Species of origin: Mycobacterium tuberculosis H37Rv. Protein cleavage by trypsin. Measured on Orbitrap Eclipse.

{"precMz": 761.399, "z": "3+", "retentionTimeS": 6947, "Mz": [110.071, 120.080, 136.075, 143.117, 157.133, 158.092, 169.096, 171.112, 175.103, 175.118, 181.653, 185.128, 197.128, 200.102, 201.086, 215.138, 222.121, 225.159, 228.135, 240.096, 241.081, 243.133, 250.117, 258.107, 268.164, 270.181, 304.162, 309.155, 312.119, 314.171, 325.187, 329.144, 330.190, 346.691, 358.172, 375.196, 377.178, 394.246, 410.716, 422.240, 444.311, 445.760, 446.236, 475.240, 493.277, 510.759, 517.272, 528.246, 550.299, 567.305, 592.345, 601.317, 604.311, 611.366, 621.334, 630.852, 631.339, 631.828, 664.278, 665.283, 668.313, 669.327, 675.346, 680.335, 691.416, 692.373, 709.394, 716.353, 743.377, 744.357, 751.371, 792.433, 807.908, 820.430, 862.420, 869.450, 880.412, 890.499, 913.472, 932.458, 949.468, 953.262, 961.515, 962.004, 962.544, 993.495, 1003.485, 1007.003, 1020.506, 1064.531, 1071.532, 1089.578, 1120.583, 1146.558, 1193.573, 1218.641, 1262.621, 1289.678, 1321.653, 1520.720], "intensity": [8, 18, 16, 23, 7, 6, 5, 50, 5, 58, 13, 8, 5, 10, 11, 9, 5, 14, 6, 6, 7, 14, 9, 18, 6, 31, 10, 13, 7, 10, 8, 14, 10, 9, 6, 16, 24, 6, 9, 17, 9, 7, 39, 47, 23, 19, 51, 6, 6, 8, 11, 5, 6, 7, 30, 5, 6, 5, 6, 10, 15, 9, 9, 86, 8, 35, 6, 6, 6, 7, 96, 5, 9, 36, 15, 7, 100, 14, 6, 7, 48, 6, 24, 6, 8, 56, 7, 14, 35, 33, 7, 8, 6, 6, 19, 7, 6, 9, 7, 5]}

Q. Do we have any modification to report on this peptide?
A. No, nothing to report.

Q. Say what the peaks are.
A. y1 175.12, y2 304.16, y3 375.20, y4 446.24, y5 517.27, y6 680.34, y7 751.37, y8 880.41, y9 993.50, y10 1064.53, y11 1193.57, y15 1520.72, y20²⁺ 1007.00, b2 171.11, b3 270.18, b7 691.42, b10 890.50, b13 1218.64, b14 1289.68, y1-NH3 158.09, y3-NH3 358.17, y19-H2O²⁺ 949.47, a2 143.12, int. LA-CO 157.13, int. LA 185.13, int. VP 197.13, int. AQ 200.10, int. EA 201.09, int. LE-CO 215.14, int. NL 228.14, int. QE-H2O 240.10, int. LE 243.13, int. QE 258.11, int. AVP 268.16, int. PPN 309.16, int. EAL 314.17, int. PNL 325.19, int. AQE 329.14, int. AYAA 377.18, int. PPNL 422.24, int. PPNLA 493.28, int. PPNLAG 550.30, imm. Y 136.08

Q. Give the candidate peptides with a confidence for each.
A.
#1 VAVPPNLAGAAQEALEAYAAAER (confident, 99%)

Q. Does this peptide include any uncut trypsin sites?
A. Missed sites: 0.